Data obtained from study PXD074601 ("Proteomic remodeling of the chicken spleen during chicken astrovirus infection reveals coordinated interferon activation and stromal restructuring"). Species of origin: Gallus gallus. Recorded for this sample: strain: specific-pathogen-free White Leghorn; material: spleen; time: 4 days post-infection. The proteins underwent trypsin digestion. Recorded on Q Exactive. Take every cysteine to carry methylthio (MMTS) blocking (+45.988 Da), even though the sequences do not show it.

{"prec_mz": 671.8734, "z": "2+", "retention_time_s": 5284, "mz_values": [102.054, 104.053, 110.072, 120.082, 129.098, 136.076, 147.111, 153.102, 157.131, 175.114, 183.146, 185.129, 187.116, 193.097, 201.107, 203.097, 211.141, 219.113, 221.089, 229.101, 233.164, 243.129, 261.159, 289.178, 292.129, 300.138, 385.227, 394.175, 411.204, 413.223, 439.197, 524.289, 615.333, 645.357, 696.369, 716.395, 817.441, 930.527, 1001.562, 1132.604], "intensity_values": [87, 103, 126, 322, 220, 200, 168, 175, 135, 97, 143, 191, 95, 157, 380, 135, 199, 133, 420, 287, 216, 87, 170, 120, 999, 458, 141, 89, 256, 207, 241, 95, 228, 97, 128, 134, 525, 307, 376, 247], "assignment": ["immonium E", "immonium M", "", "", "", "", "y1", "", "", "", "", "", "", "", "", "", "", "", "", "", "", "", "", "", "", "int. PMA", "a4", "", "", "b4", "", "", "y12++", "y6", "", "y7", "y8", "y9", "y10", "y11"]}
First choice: IPMAITAENLAAK
Match probability: 0.99
Modified residues: none
Molecular formula: C59H103N15O18S
Intensity explained: 35%
Cleavages seen: 8 of 12
Measured neutral mass: 1341.732 Da
Residues whose order the peaks leave open: E8-A12